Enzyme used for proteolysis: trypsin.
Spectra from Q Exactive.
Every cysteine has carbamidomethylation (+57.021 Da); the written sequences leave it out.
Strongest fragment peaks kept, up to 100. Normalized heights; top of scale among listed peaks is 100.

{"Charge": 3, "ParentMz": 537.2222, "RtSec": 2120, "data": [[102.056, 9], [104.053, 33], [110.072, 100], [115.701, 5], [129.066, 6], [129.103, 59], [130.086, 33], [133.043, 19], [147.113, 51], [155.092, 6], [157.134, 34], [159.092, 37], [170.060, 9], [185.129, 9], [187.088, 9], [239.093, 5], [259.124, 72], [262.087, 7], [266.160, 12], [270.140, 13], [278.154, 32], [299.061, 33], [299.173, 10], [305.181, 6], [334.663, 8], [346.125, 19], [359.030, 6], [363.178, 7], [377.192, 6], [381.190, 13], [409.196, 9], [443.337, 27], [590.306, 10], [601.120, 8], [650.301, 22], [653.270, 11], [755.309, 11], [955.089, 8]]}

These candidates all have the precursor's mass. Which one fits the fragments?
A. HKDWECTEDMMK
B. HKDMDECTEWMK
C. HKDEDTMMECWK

HKDWECTEDMMK, candidate A. b and y ions with a match: 6 for A, 4 for B and 3 for C.

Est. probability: 99%
Identified fragments: [(147.113, "y1 +K"), (278.154, "y2 +M"), (409.196, "y3 +M"), (653.270, "y5 +ED"), (266.160, "b2 +HK"), (381.190, "b3 +D"), (129.103, "y1-H2O"), (130.086, "y1-NH3"), (363.178, "b3-H2O"), (262.087, "int. CT"), (346.125, "int. TED"), (102.056, "Imm-E"), (104.053, "Imm-M"), (110.072, "Imm-H"), (133.043, "Imm-C(cam)"), (159.092, "Imm-W")]